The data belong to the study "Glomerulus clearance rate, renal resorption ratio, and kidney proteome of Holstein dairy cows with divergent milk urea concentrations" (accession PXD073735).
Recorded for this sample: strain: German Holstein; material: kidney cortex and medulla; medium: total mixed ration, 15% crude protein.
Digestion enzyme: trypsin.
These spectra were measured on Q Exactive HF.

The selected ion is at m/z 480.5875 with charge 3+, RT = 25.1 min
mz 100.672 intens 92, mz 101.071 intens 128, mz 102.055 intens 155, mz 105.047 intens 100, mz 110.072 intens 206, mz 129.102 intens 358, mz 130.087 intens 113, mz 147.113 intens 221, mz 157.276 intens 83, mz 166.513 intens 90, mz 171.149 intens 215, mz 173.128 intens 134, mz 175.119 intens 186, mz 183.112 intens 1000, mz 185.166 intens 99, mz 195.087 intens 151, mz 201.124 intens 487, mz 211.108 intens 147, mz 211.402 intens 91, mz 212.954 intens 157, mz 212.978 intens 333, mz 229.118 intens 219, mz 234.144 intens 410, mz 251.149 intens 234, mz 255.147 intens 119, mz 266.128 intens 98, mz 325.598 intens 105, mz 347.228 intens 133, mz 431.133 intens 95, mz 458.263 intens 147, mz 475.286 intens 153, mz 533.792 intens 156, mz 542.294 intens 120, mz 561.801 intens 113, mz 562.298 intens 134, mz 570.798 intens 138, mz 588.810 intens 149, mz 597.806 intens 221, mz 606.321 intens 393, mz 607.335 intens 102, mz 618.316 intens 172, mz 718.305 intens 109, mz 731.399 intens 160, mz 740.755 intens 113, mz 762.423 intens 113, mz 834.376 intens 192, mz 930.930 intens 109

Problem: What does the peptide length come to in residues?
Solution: It has 13 residues.

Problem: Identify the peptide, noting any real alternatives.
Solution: EVAGHTEQLQISK (99%)

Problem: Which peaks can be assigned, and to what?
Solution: 101.071 is immonium Q, 102.055 is a1+, 110.072 is immonium H, 129.102 is y1-H2O+, 130.087 is y1-NH3+, 147.113 is y1+, 195.087 is internal GH, 201.124 is a2+, 211.108 is b2-H2O+, 229.118 is b2+, 234.144 is y2+, 347.228 is y3+, 458.263 is y4-NH3+, 475.286 is y4+, 542.294 is y9++, 561.801 is y10-H2O++, 562.298 is y10-H2O++ 13C, 570.798 is y10++, 597.806 is y11-NH3++, 606.321 is y11++, 834.376 is b8-H2O+

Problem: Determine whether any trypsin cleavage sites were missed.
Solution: Zero.

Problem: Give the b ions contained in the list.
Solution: b2.

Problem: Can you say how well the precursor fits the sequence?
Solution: The calculated m/z equals 480.5878; accordingly, the error equals -0.6 ppm.